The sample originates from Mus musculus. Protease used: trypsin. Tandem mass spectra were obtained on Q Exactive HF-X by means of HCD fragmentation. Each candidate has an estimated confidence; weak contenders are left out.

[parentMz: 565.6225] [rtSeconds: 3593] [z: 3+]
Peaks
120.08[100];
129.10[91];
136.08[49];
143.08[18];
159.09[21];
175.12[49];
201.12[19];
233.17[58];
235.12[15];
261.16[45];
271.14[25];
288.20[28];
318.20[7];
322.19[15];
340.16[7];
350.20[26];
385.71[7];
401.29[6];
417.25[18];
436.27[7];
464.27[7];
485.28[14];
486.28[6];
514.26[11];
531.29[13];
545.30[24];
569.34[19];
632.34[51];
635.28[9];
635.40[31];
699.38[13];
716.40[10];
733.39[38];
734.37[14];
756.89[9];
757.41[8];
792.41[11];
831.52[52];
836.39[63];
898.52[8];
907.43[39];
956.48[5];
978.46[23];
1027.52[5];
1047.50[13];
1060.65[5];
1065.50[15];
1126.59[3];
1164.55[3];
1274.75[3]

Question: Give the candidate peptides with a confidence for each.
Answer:
  IFVGNVSAACTSQELR, probability 99%

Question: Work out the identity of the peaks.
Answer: imm F = 120.08 | y_1 = 175.12 | a_2 = 233.17 | b_2 = 261.16 | VGN internal = 271.14 | y_2 = 288.20 | b_4 = 417.25 | b_5-NH3 = 514.26 | b_5 = 531.29 | y_4 = 545.30 | y_5 = 632.34 | b_7-H2O = 699.38 | y_6 = 733.39 | y_7 = 836.39 | y_8 = 907.43 | y_9 = 978.46 | y_10-H2O = 1047.50 | y_10 = 1065.50
Probable co-eluting peptide: AALAHPFFQDVTKPVPHLRL [z=4] - b_2 = 143.08 | y_3 = 401.29 | b_5 = 464.27 | y_5 = 635.40 | y_7 = 831.52 | y_11 = 1274.75